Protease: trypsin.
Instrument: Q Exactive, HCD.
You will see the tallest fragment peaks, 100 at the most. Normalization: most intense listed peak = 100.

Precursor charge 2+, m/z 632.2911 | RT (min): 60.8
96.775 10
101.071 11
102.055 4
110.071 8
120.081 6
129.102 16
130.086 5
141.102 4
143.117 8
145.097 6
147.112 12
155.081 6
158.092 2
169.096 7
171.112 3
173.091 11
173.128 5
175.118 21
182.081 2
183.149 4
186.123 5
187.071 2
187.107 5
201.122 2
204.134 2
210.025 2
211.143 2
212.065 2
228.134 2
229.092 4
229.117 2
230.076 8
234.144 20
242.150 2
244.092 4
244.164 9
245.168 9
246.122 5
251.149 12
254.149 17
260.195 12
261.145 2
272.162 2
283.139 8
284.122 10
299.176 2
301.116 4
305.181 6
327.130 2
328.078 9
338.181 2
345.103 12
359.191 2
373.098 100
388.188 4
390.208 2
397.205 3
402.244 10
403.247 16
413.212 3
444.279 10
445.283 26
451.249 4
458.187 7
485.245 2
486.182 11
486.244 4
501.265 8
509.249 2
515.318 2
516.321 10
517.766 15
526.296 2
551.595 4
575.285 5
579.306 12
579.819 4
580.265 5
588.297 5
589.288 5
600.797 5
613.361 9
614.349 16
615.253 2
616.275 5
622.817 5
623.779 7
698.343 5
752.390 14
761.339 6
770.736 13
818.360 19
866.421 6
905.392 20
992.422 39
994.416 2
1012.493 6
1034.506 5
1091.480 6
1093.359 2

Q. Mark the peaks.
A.
175.12 → y1
589.29 → y5
761.34 → y7
818.36 → y8
905.39 → y9
992.42 → y10
173.09 → b2
272.16 → b3
359.19 → b4
158.09 → y1-NH3
155.08 → b2-H2O
254.15 → b3-H2O
145.10 → a2
244.16 → a3
623.78 → precursor-NH3²⁺
230.08 → int GGD
102.06 → imm E

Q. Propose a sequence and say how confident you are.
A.
1. ATVSSGGDEEVGR, confident, 99%

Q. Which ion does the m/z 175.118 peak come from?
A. The ion at m/z 175.118 is y1, corresponding to the last residue (R), charge 1+.

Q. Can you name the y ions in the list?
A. y1, y5, y7, y8, y9 and y10.

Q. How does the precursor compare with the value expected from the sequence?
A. From the calculated m/z, 632.2942, an error of -4.9 ppm follows.